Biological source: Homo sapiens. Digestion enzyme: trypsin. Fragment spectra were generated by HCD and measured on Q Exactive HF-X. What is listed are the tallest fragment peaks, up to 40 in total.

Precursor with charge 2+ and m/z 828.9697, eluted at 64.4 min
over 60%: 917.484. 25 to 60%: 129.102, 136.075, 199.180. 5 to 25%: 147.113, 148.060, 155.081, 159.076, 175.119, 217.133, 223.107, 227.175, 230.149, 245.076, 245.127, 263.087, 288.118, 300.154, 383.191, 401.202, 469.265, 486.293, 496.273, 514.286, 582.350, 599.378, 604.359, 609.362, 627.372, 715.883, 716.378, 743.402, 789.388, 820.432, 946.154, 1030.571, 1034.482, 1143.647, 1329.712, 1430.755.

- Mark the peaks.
  y1-H2O = 129.10 | y1 = 147.11 | int(TG) = 159.08 | a2 = 199.18 | b2 = 227.18 | int(TGE) = 288.12 | int(GEL) = 300.15 | int(LTGE) = 401.20 | a5 = 486.29 | b5-H2O = 496.27 | b5 = 514.29 | a6 = 599.38 | y5 = 604.36 | b6-H2O = 609.36 | b6 = 627.37 | y13^2 = 715.88 | y7 = 820.43 | y8 = 917.48 | y9 = 1030.57 | y10 = 1143.65 | y12 = 1329.71 | y13 = 1430.76

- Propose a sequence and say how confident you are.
  LLTGELLPTDGMIRK [99%]

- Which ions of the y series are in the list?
  y1, y5, y7, y8, y9, y10, y12 and y13.

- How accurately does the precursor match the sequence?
  m/z (calc) = 828.9713; error = -1.9 ppm.